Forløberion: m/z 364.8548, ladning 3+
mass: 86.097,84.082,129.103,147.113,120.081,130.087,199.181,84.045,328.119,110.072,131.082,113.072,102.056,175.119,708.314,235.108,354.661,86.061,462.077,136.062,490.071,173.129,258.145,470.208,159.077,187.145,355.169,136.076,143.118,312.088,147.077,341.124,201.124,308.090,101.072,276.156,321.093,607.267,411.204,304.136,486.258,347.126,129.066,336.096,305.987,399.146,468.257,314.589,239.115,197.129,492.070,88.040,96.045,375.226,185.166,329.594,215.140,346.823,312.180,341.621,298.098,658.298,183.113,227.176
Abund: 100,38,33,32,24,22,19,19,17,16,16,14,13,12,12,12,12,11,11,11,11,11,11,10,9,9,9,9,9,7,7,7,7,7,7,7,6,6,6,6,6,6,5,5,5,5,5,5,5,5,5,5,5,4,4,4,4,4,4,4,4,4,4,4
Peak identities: 86.097 = immonium L/I | 84.082 = immonium K-NH3 | 129.103 = y(1)-H2O | 147.113 = y(1) | 130.087 = y(1)-NH3 | 110.072 = immonium H | 131.082 = a(2) | 708.314 = y(5) | 354.661 = y(5) 2+ | 470.208 = y(3) | 159.077 = b(2) | 136.076 = immonium Y | 147.077 = y(2)-NH3 2+ | 607.267 = y(4) | 411.204 = y(6) 2+ | 304.136 = y(4) 2+ | 399.146 = int. THC[Carbamidomethyl] | 312.180 = b(6) 2+
Ranking:
1. GTLITHC[Carbamidomethyl]YK, 0.99
Mods: carbamidomethylation on C7; Monoisotopic mass: 1091.5434 Da; Precursor mass error: -0.7 ppm; Bonds covered: 6 of 8; Protein match: HEAT repeat-containing protein 1 (HEATR1, Q9H583); Protein positions: 176-184; Residues whose order the peaks leave open: G1-T2, C7-Y8

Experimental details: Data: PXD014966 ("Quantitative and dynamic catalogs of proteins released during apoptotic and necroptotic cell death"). Sample: Homo sapiens. The study maps proteins released by human myeloid cells undergoing TNF-induced apoptosis or necroptosis using label-free proteomics in time-course experiments. These runs are total proteomes of cells treated with vehicle, a caspase inhibitor, or TNF plus a SMAC mimetic for 1 to 7 hours. Conditions of this sample: time: 7 h; method: label-free. The proteins were cleaved with trypsin. Acquired with HCD fragmentation.